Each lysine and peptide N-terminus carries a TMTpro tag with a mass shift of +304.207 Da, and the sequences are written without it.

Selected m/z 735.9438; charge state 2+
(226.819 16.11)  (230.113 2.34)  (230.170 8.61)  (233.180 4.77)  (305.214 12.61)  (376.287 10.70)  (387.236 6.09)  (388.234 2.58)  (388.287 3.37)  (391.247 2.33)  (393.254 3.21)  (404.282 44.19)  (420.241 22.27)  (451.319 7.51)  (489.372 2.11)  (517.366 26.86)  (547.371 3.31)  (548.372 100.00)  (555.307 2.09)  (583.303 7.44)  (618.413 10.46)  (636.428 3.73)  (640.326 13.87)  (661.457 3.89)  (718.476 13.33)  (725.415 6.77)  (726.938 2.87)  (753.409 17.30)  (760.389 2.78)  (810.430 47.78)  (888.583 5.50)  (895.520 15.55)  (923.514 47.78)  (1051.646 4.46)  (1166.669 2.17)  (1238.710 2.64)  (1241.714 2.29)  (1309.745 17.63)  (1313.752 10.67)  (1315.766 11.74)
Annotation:
mz,ion
451.319,y1
548.372,y2
661.457,y3
718.476,y4
888.583,y6
1051.646,y7
420.241,b1
583.303,b2
640.326,b3
753.409,b4
810.430,b5
923.514,b6
555.307,a2
725.415,a4
895.520,a6
726.938,prec-H2O^2+
305.214,whole tag
Top hit: DYGIGIPK, probability 99%
Modified residues: only the fixed ones
Monoisotopic mass: 1469.8739 Da
Error: -0.6 ppm
Bonds covered: 7 of 7
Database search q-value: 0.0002
Protein: histidine kinase (Bd1335, Q6MNC4)
Position in protein: 365-372
Observed mass: 1469.873 Da

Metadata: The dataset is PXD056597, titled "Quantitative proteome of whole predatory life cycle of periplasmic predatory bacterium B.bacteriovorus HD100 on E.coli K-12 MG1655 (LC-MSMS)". The sample is from Bdellovibrio bacteriovorus HD100. Sample conditions: strain: HD100 and K-12 MG1655; material: cell pellet; genotype: wild type; medium: Ca/HEPES buffer. Protease: trypsin. Analysis was carried out on Orbitrap Fusion Lumos.